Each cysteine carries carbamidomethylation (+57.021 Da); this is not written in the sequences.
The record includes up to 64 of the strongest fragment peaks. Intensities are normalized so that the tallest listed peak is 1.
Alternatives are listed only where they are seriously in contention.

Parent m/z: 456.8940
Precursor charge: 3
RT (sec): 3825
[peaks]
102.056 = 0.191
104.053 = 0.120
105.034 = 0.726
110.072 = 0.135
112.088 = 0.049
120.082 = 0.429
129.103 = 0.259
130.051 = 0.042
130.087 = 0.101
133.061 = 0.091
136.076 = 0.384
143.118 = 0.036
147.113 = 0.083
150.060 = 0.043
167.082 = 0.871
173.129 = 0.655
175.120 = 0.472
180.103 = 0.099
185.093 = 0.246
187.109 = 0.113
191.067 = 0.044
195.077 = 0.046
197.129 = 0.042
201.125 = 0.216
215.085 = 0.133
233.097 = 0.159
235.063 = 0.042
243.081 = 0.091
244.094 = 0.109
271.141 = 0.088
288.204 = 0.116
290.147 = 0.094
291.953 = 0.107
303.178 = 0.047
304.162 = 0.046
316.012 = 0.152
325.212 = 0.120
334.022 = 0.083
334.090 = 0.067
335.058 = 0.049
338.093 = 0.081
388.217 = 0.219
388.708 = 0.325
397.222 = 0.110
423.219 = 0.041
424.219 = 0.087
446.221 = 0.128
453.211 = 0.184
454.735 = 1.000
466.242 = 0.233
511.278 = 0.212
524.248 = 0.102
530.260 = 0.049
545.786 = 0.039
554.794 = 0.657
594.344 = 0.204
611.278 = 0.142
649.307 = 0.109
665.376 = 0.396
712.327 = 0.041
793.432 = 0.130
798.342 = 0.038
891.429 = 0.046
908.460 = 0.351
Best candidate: EMSIDQAKYQR
Posterior probability: 99%
Elemental formula: C57H93N17O20S
Monoisotopic mass: 1367.6503 Da
Intensity explained: 53%
Backbone bonds with an ion: 9 of 10
Taxon: Homo sapiens
Annotation:
  454.74 y7(2+)
  554.79 y9(2+)
  173.13 SI-28 internal
  175.12 y1
  665.38 y5
  136.08 immonium Y
  908.46 y7
  388.71 y6-17(2+)
  466.24 y3
  201.13 SI internal
  511.28 y8(2+)
  594.34 y4
  102.06 a1
  233.10 a2
  793.43 y6
  446.22 y7-17(2+)
  104.05 immonium M
  397.22 y6(2+)
  244.09 DQ internal
  243.08 b2-18
  112.09 immonium R-17
  303.18 y2
  891.43 y7-17
  545.79 y9-18(2+)

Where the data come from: Taxon: Homo sapiens. Sample conditions: material: colorectal tissue, microdissected cells (FFPE); clinical group: adenoma. Protein cleavage by trypsin. Precursors were fragmented using HCD.